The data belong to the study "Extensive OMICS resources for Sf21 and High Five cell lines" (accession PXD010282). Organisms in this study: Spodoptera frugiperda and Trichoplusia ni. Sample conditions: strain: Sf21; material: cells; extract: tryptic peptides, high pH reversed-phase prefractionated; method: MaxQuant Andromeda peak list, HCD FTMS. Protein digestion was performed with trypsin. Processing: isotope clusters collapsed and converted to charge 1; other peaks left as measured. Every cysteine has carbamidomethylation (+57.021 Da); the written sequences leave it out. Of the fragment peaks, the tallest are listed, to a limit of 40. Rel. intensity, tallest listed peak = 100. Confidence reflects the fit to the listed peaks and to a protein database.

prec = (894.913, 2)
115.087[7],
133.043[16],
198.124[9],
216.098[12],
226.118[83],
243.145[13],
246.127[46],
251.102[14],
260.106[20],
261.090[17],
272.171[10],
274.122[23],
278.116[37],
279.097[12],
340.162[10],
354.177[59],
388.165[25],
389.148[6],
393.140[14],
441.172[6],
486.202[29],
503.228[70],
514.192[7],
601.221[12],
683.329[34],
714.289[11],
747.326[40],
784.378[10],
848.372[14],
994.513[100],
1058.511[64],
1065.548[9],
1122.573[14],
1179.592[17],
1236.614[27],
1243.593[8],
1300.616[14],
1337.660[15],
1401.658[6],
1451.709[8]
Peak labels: 133.043 a1, 216.098 internal TGG, 226.118 internal GAP, 246.127 a2, 272.171 y2, 274.122 b2, 388.165 b3, 683.329 y6-CH4SO, 714.289 b8-NH3, 747.326 y6, 784.378 y7-CH4SO, 848.372 y7, 994.513 y9-CH4SO, 1058.511 y9, 1065.548 y10-CH4SO, 1122.573 y11-CH4SO, 1179.592 y12-CH4SO, 1236.614 y13-CH4SO, 1243.593 y12, 1300.616 y13, 1337.660 y14-CH4SO, 1401.658 y14, 1451.709 y15-CH4SO
Peptide: CLNTGGGAPLTPAM(+15.99)CPR [firm, 99%]
Theoretical neutral mass: 1787.8117 Da | Cleavages seen: 8 of 16 | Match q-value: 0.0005 | Neutral mass: 1787.811 Da | Order not shown by the fragments: C1-L2, G6-A8, P9-L10, P12-C15, P16-R17